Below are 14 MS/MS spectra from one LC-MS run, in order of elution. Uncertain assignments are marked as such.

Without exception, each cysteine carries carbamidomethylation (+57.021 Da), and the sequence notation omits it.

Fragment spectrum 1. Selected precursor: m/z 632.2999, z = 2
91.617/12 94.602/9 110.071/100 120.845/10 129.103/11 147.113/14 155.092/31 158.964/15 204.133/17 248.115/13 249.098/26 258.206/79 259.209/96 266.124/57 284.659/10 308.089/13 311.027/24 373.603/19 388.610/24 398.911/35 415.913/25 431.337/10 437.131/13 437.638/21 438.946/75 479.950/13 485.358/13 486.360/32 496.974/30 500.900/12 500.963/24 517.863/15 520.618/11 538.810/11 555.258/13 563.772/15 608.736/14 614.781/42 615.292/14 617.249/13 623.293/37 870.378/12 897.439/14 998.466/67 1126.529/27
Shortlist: {"HQTVLDNTEGK with a sodium ion in place of a proton (+21.982 Da) (unlocalised)": "fairly confident"}
Identified fragments: imm(H) at 110.071 | y1-H2O at 129.103 | y1 at 147.113 | y2 at 204.133 | b2-H2O at 248.115 | b2-NH3 at 249.098 | b2 at 266.124 | y10-NH3++ at 555.258 | y10++ at 563.772 | precursor-H2O++ at 623.293 | y8 at 897.439 | y9 at 998.466 | y10 at 1126.529

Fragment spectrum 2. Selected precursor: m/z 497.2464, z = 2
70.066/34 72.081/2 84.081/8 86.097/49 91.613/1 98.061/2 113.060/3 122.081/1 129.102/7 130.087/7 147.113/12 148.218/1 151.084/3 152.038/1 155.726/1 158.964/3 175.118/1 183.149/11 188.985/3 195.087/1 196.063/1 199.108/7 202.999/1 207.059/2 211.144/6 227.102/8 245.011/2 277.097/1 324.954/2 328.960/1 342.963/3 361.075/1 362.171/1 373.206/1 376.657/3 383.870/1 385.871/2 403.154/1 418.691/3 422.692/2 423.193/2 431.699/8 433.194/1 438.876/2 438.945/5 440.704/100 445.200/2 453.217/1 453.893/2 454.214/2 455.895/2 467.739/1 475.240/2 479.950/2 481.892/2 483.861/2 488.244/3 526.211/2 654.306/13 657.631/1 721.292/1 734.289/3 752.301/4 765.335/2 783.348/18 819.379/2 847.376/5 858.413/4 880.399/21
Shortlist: {"LPEGTTPEK and a sodium ion in place of a proton (+21.982 Da), position not fixed by the fragments": "fairly confident"}
Identified fragments: imm(P) at 70.066 | imm(K-NH3) at 84.081 | imm(L/I) at 86.097 | y1-H2O at 129.102 | y1-NH3 at 130.087 | y1 at 147.113 | a2 at 183.149 | internal-TP at 199.108 | b2 at 211.144 | internal-PE at 227.102 | b3 at 362.171 | y3 at 373.206 | y8-H2O++ at 431.699 | y8++ at 440.704 | precursor-H2O++ at 488.244 | y7-H2O at 765.335 | y7 at 783.348 | a8 at 819.379 | b8 at 847.376 | y8 at 880.399

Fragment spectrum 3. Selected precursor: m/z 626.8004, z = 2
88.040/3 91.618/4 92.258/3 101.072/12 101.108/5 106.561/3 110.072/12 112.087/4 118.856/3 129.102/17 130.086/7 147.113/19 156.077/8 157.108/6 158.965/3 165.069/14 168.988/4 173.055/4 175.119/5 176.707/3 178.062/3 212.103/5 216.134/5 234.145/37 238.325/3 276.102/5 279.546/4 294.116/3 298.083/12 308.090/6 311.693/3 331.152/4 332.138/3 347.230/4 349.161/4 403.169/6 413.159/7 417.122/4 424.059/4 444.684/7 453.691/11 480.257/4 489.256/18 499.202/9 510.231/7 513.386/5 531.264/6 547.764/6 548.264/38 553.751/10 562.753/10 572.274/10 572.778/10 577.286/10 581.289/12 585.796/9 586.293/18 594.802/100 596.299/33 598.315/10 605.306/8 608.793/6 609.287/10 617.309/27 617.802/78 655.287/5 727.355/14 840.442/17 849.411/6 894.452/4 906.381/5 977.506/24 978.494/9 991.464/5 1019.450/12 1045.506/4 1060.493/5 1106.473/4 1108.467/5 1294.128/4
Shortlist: no reliable match

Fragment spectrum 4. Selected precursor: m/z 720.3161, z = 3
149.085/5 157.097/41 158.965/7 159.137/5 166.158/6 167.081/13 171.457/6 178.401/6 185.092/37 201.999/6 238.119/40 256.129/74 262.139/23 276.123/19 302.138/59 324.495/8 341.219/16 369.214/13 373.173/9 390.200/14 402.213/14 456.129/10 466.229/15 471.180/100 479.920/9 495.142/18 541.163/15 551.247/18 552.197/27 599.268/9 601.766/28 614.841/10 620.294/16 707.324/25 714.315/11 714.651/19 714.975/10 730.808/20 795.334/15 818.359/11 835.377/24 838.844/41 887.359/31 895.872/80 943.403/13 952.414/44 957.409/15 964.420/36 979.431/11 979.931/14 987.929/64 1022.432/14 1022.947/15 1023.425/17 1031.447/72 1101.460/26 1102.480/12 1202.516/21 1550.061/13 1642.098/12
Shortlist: {"PSALNSEEETHEQSTEQDK": "confident"}
Identified fragments: a2 at 157.097 | b2-H2O at 167.081 | b2 at 185.092 | b3-H2O at 238.119 | b3 at 256.129 | y2 at 262.139 | y5-NH3++ at 302.138 | a4 at 341.219 | b4 at 369.214 | y3-NH3 at 373.173 | y3 at 390.200 | b5-NH3 at 466.229 | y9++ at 551.247 | y10++ at 601.766 | y5 at 620.294 | y6 at 707.324 | precursor-H2O+++ at 714.315 | precursor-NH3+++ at 714.651 | y12++ at 730.808 | y13++ at 795.334 | y7-NH3 at 818.359 | y7 at 835.377 | y14++ at 838.844 | y15-NH3++ at 887.359 | y15++ at 895.872 | y16-H2O++ at 943.403 | y16++ at 952.414 | b9 at 957.409 | y8 at 964.420 | y17-NH3++ at 979.431 | y17-NH3++ isotope at 979.931 | y17++ at 987.929 | y18-H2O++ at 1022.432 | y18-NH3++ at 1022.947 | y18++ at 1031.447 | y9 at 1101.460 | y10 at 1202.516

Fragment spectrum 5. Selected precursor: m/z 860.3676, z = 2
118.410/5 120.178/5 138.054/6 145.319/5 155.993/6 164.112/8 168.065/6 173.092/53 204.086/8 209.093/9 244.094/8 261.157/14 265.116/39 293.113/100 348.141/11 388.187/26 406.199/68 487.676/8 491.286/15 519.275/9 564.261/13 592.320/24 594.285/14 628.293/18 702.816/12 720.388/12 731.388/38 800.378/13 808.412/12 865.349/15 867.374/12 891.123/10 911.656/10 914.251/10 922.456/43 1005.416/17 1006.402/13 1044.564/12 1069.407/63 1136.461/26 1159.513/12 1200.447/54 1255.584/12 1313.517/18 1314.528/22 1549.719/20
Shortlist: {"EYLIMGM[Oxidation]DGETSDNK isolated at M+1": "confident"}
Identified fragments: y2 at 261.157 | a2 at 265.116 | b2 at 293.113 | b3-H2O at 388.187 | b3 at 406.199 | a4 at 491.286 | b4 at 519.275 | y5 at 564.261 | y8 at 865.349 | y10 at 1069.407 | y11 at 1200.447 | y12 at 1313.517 | y12 isotope at 1314.528

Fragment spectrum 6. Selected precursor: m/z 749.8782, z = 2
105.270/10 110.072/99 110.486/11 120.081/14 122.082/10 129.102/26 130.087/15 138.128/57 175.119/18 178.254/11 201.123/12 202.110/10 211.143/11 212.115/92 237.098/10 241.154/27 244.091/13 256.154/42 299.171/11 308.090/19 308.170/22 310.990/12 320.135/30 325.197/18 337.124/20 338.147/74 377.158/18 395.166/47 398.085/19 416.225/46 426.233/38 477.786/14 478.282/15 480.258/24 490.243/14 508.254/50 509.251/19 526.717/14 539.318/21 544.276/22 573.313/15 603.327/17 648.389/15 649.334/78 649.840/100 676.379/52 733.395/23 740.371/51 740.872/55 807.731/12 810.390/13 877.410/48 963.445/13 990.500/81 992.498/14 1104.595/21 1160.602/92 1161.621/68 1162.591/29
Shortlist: {"EAHGILEGFQPSGR isolated at M+1": "confident"}
Identified fragments: imm(H) at 110.072 | imm(F) at 120.081 | y1 at 175.119 | internal-HGI at 308.170 | b3-H2O at 320.135 | b3 at 338.147 | b4-H2O at 377.158 | b4 at 395.166 | y4 at 416.225 | a5 at 480.258 | b5-H2O at 490.243 | b5 at 508.254 | y5 at 544.276 | b6-H2O at 603.327 | y12++ at 649.334 | y12++ isotope at 649.840 | precursor-H2O++ at 740.371 | precursor-H2O++ isotope at 740.872 | y8 at 877.410 | y9 at 990.500 | y11 at 1160.602

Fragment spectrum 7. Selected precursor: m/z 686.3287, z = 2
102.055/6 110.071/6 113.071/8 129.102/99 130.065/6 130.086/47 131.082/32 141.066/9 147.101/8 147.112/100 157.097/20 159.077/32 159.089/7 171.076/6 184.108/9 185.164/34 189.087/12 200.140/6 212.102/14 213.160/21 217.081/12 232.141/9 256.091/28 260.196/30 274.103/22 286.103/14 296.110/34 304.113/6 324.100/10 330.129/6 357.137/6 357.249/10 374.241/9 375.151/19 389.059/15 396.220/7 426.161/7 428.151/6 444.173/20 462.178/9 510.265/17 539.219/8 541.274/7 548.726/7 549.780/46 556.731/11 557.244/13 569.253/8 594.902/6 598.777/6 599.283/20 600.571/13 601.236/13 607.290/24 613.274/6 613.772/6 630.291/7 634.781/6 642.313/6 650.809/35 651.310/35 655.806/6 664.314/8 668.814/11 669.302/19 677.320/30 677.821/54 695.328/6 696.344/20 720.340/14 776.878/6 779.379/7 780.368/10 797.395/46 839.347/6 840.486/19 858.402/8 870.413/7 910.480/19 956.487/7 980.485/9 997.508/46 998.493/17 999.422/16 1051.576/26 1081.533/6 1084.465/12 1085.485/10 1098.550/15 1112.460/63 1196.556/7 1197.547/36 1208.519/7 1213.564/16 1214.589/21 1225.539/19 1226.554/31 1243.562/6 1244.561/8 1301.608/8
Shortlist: unassigned

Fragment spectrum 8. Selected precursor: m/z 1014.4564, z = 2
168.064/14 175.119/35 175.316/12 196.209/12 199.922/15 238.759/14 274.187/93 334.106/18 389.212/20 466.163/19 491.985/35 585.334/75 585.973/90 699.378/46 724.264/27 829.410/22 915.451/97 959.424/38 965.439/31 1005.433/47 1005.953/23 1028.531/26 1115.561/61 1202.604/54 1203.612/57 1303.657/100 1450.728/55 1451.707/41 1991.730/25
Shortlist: {"ADM[Oxidation]DQFTSSISENPVDVR isolated at M+1": "confident"}
Identified fragments: y1 at 175.119 | y2 at 274.187 | b3 at 334.106 | y3 at 389.212 | y5 at 585.334 | y6 at 699.378 | b6 at 724.264 | y8 at 915.451 | precursor-NH3++ at 1005.433 | y9 at 1028.531 | y10 at 1115.561 | y11 at 1202.604 | y11 isotope at 1203.612 | y12 at 1303.657 | y13 at 1450.728

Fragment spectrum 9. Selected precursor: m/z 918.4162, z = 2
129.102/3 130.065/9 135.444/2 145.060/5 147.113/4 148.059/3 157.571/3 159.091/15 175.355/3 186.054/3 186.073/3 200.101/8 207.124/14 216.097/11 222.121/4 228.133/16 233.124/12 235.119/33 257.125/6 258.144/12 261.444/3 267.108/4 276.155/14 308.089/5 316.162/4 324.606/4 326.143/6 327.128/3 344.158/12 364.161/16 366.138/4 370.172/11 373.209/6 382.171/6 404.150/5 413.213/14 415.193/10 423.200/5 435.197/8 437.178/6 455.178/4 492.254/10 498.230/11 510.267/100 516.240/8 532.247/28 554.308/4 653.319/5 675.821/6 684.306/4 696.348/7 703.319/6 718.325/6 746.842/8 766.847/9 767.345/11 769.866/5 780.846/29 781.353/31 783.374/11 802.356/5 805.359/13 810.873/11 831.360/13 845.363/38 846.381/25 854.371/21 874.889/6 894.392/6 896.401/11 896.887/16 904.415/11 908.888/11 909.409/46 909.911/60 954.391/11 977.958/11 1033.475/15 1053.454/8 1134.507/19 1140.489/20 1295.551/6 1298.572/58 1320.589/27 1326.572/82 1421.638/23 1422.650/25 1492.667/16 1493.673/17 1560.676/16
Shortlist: {"SGAQATWTEVSWPHEK, carrying a sodium ion in place of a proton (+21.982 Da) at an undetermined site": "fairly confident"}
Identified fragments: y1-H2O at 129.102 | b2 at 145.060 | y1 at 147.113 | imm(W) at 159.091 | internal-AQ at 200.101 | internal-PH-CO at 207.124 | b3 at 216.097 | internal-PH at 235.119 | internal-GAQ at 257.125 | y2-H2O at 258.144 | internal-HE at 267.108 | y2 at 276.155 | a4 at 316.162 | b4-H2O at 326.143 | b4-NH3 at 327.128 | b4 at 344.158 | internal-PHE at 364.161 | y3 at 413.213 | b5 at 415.193 | y4-H2O at 492.254 | b6-H2O at 498.230 | y4 at 510.267 | b6 at 516.240 | b7-H2O at 684.306 | y5 at 696.348 | y12++ at 746.842 | b14++ at 780.846 | b14++ isotope at 781.353 | y6 at 783.374 | y13-NH3++ at 802.356 | y13++ at 810.873 | b15++ at 845.363 | y14++ at 846.381 | y15++ at 874.889 | precursor-H2O++ at 909.409 | precursor-NH3++ at 909.911 | b9 at 954.391 | y8 at 1033.475 | b10 at 1053.454 | y9 at 1134.507 | b11 at 1140.489 | a12 at 1298.572 | y10 at 1320.589 | b12 at 1326.572 | y11 at 1421.638 | y11 isotope at 1422.650 | y12 at 1492.667 | y12 isotope at 1493.673 | b14 at 1560.676

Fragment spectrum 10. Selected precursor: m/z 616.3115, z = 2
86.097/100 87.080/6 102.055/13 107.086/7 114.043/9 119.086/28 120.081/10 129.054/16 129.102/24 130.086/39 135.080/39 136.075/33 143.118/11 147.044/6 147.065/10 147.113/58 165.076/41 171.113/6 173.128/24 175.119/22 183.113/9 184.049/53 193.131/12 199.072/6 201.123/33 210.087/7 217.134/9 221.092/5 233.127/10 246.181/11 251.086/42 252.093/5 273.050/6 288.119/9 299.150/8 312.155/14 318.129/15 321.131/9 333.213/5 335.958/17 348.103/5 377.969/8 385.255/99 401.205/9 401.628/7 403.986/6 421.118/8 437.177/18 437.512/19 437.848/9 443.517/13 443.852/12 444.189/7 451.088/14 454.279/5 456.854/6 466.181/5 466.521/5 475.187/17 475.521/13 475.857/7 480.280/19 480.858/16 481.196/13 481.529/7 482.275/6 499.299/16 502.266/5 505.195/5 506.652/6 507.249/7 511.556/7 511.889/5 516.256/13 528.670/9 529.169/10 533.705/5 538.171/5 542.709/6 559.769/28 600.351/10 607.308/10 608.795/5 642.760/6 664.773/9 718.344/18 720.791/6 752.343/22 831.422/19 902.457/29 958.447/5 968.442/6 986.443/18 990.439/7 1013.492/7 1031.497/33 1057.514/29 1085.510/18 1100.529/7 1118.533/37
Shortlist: {"LSEALTDFSVK + a sodium ion in place of a proton (+21.982 Da) (site open)": "fairly confident"}
Identified fragments: imm(L/I) at 86.097 | imm(E) at 102.055 | imm(F) at 120.081 | y1-H2O at 129.102 | y1-NH3 at 130.086 | y1 at 147.113 | a2 at 173.128 | b2-H2O at 183.113 | b2 at 201.123 | y2 at 246.181 | internal-SEA at 288.119 | b3-H2O at 312.155 | y3 at 333.213 | b4 at 401.205 | y4 at 480.280 | y9-H2O++ at 507.249 | y9++ at 516.256 | y10++ at 559.769 | precursor-H2O++ at 607.308 | y6 at 718.344 | b7 at 752.343 | y7 at 831.422 | y8 at 902.457 | a9 at 958.447 | b9 at 986.443 | y9-H2O at 1013.492 | y9 at 1031.497 | a10 at 1057.514 | b10 at 1085.510 | y10-H2O at 1100.529 | y10 at 1118.533

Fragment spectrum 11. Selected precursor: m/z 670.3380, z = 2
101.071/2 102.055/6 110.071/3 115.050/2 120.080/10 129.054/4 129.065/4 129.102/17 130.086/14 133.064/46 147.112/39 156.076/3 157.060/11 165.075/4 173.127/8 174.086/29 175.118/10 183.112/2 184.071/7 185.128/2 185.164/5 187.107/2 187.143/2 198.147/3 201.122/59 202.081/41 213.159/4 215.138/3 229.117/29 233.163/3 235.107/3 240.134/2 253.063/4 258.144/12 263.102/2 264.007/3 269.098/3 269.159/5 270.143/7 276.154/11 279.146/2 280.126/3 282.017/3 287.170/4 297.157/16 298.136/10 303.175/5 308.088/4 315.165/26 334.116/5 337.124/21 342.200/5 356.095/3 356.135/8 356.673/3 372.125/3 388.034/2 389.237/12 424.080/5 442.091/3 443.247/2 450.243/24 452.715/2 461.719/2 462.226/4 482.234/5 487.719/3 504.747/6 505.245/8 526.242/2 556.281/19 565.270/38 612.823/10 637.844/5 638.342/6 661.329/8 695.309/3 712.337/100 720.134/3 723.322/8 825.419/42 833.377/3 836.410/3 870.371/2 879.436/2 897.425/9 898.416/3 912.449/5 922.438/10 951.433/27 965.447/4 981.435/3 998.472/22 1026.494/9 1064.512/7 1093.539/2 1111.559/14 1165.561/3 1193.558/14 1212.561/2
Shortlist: {"DILTSNGIDIEK, carrying a sodium ion in place of a proton (+21.982 Da) at an undetermined site": "fairly confident"}
Identified fragments: imm(E) at 102.055 | y1-H2O at 129.102 | y1-NH3 at 130.086 | y1 at 147.112 | a2 at 201.122 | b2 at 229.117 | y2-H2O at 258.144 | y2 at 276.154 | b3 at 342.200 | y3 at 389.237 | b4 at 443.247 | y4 at 526.242 | y10++ at 556.281 | y11++ at 612.823 | precursor-H2O++ at 661.329 | y8 at 897.425 | b9 at 951.433 | y9 at 998.472 | b10 at 1064.512 | y10-H2O at 1093.539 | y10 at 1111.559 | a11 at 1165.561 | b11 at 1193.558

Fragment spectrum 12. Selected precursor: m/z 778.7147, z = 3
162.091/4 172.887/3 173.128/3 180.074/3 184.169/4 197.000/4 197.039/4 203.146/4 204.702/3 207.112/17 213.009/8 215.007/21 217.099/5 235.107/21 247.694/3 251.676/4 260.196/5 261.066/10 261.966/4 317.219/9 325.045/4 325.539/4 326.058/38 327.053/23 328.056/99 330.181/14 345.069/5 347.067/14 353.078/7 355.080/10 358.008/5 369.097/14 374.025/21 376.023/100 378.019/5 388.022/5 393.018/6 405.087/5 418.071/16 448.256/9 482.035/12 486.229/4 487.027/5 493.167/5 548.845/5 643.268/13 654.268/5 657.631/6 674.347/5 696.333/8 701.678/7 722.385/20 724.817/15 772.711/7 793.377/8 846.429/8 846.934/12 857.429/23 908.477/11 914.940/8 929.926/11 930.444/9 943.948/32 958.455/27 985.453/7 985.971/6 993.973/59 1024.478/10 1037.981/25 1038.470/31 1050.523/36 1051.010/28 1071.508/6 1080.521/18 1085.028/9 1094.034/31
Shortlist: {"FSIASDYRLEEDVLPEMGIK and a sodium ion in place of a proton (+21.982 Da), position not fixed by the fragments": "fairly confident"}
Identified fragments: a2 at 207.112 | b2-H2O at 217.099 | b2 at 235.107 | y2 at 260.196 | y3 at 317.219 | b3-H2O at 330.181 | y4 at 448.256 | b6 at 643.268 | y6 at 674.347 | b12++ at 724.817 | precursor-H2O+++ at 772.711 | y14++ at 846.429 | y14++ isotope at 846.934 | y15++ at 914.940 | b16++ at 943.948 | y16++ at 958.455 | y17-NH3++ at 985.453 | y17++ at 993.973 | b18++ at 1037.981 | y18++ at 1050.523 | y19-H2O++ at 1085.028 | y19++ at 1094.034

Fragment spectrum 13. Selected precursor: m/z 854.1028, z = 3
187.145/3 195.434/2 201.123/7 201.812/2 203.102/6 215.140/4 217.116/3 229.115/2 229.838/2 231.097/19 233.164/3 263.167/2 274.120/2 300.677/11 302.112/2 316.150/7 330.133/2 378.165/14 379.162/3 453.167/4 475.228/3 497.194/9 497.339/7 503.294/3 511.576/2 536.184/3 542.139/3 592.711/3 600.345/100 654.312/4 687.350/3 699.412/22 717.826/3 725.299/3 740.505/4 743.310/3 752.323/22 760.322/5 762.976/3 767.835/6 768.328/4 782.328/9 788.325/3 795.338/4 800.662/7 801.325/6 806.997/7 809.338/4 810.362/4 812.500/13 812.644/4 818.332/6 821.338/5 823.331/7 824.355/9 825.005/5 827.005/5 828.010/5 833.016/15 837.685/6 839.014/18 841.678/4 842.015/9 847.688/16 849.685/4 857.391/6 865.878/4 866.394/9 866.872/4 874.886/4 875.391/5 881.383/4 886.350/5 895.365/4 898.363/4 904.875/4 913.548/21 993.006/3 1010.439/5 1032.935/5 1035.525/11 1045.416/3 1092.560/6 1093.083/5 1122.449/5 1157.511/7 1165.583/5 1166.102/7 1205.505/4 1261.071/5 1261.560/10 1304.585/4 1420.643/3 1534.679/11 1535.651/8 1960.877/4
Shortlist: {"TEFLSNYLTNVDDITLVPGTLGR plus a sodium ion in place of a proton (+21.982 Da), site not determined": "tentative"}
Identified fragments: a2 at 203.102 | b2 at 231.097 | y6++ at 300.677 | b3 at 378.165 | y5 at 503.294 | y6 at 600.345 | y7 at 699.412 | y8 at 812.500 | y9 at 913.548 | y19++ at 1035.525 | b13 at 1534.679

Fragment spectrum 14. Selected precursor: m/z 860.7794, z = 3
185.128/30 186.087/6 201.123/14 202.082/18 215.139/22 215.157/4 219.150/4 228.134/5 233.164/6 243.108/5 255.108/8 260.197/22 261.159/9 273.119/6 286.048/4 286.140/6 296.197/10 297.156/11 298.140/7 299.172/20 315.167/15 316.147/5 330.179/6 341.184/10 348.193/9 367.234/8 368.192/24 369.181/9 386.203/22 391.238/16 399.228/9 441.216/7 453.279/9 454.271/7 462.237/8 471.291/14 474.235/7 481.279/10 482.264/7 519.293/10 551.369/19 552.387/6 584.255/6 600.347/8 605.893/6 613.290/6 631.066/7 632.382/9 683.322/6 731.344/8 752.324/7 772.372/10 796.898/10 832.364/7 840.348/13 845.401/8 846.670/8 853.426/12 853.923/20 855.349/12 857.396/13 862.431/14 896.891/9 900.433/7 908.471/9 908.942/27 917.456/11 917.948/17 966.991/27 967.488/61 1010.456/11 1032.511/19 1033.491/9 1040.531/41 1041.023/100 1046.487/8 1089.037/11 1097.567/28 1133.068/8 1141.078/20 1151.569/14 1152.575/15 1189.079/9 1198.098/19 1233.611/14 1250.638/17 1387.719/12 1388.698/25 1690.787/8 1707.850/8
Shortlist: {"LANSLFVQN[Deamidated]GFHVNEEFLQMLK isolated at M+1": "tentative", "LANSLFVQNGFHVNEEFLQMLK isolated at M+2": "doubtful", "LANSLFVQ[Deamidated]NGFHVNEEFLQMLK isolated at M+1": "doubtful"}
The 1 Da shift has two readings: isotope or deamidation.
Identified fragments for the first candidate: b2 at 185.128 | internal-AN at 186.087 | internal-SL at 201.123 | internal-NS at 202.082 | internal-VQ at 228.134 | internal-LF-CO at 233.164 | internal-ANS-H2O at 255.108 | y2 at 260.197 | internal-LF at 261.159 | internal-ANS at 273.119 | internal-NSL-H2O at 297.156 | b3 at 299.172 | internal-NSL at 315.167 | internal-SLF at 348.193 | b4-H2O at 368.192 | b4-NH3 at 369.181 | b4 at 386.203 | y3 at 391.238 | internal-NSLF at 462.237 | b5-H2O at 481.279 | b5-NH3 at 482.264 | y4 at 519.293 | y5 at 632.382 | y14-NH3++ at 845.401 | y14++ at 853.923 | y15-H2O++ at 908.942 | y15++ at 917.948 | y16++ at 967.488 | y17-NH3++ at 1032.511 | y17++ at 1041.023 | y18-NH3++ at 1089.037 | y18++ at 1097.567 | y19++ at 1141.078 | y9 at 1151.569 | y9 isotope at 1152.575 | y20-H2O++ at 1189.079 | y20++ at 1198.098 | y21++ at 1233.611 | y10 at 1250.638 | y11 at 1387.719

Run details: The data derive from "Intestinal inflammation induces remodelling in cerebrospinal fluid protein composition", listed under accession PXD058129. Taxonomy: Mus musculus. Mice with colitis induced by dextran sodium sulfate were compared with control mice to test how peripheral intestinal inflammation changes cerebrospinal fluid protein composition. Label-free proteomics was run on single-animal CSF samples. CSF (20 µL) enriched with PreOmics ENRICH-iST kit, trypsin digestion, desalting; EASY-nLC 1000 C18 column, 100 min gradient, Q Exactive data-dependent acquisition, label-free. The sample: material: cerebrospinal fluid; extract: ENRICH-iST bead enrichment. Protease: trypsin. Instrument = Q Exactive.